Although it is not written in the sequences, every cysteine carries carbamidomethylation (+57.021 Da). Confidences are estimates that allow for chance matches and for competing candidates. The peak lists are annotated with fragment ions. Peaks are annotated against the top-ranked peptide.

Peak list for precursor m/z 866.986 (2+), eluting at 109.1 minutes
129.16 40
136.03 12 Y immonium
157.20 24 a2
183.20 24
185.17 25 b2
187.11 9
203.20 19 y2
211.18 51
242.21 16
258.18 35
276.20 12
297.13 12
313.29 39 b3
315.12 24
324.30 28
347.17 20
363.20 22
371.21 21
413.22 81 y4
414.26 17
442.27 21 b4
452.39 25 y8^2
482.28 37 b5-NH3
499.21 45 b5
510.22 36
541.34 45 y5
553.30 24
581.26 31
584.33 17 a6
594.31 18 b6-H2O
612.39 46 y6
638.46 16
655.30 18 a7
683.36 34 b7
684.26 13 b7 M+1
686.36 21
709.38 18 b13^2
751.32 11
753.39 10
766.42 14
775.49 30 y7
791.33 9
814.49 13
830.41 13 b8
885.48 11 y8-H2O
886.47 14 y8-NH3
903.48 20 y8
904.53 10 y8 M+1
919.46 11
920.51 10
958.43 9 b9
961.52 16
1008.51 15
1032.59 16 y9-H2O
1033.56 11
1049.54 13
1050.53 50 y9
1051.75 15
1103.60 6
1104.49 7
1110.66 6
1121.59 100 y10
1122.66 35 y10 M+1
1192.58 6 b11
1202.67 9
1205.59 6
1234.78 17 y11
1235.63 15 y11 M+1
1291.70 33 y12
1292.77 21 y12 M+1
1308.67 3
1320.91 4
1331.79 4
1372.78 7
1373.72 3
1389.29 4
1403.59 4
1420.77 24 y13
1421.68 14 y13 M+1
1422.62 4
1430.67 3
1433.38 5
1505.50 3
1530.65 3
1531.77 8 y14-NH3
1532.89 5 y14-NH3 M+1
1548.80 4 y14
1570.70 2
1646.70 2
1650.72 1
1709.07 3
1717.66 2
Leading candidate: ALQEGIAFQYAKPLLA (very strong)
Modified residues: none
Monoisotopic mass: 1731.9560 Da
Bond coverage: 13 of 15
Peptide ends: one end was not made by the enzyme
Order taken from the database: A1-L2, L15-A16

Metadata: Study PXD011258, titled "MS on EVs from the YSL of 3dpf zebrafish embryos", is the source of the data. The sample was taken from Danio rerio. Experimental condition: material: extracellular vesicles. Digestion of the proteins employed trypsin. MS/MS on LTQ Orbitrap, fragmentation by HCD. Expect fragment mass errors of up to 0.5 m/z.